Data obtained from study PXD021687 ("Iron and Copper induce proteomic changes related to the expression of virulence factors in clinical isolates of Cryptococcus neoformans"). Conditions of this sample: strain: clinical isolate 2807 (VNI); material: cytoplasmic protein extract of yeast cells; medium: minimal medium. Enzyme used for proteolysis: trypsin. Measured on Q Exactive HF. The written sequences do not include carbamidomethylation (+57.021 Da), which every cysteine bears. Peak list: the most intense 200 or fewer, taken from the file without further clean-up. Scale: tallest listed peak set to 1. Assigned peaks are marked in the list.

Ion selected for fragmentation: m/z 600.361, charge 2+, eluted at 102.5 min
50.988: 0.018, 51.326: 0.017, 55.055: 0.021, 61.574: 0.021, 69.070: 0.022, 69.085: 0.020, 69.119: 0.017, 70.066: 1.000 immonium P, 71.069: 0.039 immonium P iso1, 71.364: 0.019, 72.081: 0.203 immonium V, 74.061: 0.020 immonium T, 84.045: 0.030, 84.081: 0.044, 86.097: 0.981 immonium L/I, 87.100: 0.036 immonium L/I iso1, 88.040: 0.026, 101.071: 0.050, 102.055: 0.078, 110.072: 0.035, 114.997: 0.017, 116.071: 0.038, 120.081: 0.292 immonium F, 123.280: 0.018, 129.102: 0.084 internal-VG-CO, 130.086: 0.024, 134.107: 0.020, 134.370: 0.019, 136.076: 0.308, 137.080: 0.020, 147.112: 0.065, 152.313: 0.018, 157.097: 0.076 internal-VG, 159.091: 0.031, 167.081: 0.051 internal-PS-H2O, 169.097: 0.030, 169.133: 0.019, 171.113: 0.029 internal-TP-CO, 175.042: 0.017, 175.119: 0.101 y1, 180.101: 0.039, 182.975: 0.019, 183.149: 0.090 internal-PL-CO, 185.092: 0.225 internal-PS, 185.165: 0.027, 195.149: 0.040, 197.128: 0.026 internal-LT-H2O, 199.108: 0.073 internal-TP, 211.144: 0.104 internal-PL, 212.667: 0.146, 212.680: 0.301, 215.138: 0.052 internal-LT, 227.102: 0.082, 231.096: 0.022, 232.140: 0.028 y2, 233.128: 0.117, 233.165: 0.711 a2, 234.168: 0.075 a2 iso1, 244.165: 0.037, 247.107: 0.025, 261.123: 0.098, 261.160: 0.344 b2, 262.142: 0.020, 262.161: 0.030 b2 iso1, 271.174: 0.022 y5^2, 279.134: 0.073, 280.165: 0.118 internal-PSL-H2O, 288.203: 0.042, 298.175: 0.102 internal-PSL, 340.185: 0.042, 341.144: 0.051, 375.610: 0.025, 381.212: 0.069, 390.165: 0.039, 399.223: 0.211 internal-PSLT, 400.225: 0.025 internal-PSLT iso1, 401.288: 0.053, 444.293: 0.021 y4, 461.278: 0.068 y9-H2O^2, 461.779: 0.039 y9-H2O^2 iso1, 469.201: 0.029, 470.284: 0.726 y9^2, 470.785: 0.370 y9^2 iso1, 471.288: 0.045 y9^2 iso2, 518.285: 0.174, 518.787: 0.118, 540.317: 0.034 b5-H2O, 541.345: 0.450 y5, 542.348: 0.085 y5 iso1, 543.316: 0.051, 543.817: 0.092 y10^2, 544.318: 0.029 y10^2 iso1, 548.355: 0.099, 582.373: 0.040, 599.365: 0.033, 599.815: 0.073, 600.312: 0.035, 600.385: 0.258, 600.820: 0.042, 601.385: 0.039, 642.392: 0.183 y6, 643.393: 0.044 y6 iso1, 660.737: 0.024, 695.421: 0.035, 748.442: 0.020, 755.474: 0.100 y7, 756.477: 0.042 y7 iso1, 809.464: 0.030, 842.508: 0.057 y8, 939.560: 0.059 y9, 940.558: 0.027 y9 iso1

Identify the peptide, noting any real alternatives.
IFPSLTPLVGR
How sure: very high, 99%
Could also be: none

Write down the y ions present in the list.
y1, y2, y4, y5, y6, y7, y8, y9 and y10.